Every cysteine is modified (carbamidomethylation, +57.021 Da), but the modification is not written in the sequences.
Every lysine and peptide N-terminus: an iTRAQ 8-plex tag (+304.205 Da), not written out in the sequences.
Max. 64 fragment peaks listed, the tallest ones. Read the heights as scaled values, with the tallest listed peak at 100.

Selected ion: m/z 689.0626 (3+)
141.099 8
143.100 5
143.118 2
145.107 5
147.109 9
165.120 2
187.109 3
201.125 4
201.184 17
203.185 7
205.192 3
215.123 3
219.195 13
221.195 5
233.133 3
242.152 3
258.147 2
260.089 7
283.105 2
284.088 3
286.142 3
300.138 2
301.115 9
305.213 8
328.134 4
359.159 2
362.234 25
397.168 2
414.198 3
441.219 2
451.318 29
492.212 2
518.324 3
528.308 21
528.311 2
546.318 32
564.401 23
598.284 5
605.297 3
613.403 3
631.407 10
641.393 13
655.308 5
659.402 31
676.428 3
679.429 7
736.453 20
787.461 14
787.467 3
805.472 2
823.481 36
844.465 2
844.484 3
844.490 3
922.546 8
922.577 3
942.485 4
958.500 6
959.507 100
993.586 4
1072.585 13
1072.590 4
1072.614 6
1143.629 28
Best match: GPSLQGDLAVSGDIK
Probability correct: 99%
Formula: C76[13C]14H153N23[15N]2O29; Calculated mass: 2064.1676 Da; Explained intensity: 74%; Backbone bonds with an ion: 13 of 14; From protein: AHNAK nucleoprotein (Ahnak, E9Q616); Measured neutral mass: 2064.166 Da
Labelled peaks: VS internal 187.109 | SL internal 201.125 | SGD internal 260.089 | GDL internal 286.142 | QGD internal 301.115 | cleaved tag 305.213 | b1 362.234 | LQGD internal 414.198 | y1 451.318 | a3 518.324 | b3-H2O 528.308 | b3 546.318 | y2 564.401 | PSLQGD internal 598.284 | a4 631.407 | b4-H2O 641.393 | b4 659.402 | y3 679.429 | y4 736.453 | b5 787.461 | y5-H2O 805.472 | y5 823.481 | b6 844.484 | y6 922.546 | b7-NH3 942.485 | b7 959.507 | y7 993.586 | b8 1072.590 | b9 1143.629

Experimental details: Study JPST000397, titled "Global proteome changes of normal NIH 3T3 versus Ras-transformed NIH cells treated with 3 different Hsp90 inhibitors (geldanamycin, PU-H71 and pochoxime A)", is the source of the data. Sample organism: Mus musculus. Sample details: material: cultured fibroblast cells; time: 24 h treatment; medium: DMEM with 10% fetal bovine serum; mixed in run: normal NIH-3T3 and Ras-transformed NIH-3T3 cells treated with vehicle (DMSO), geldanamycin, PU-H71 or pochoxime A. Digestion: trypsin. Recorded on TripleTOF 5600.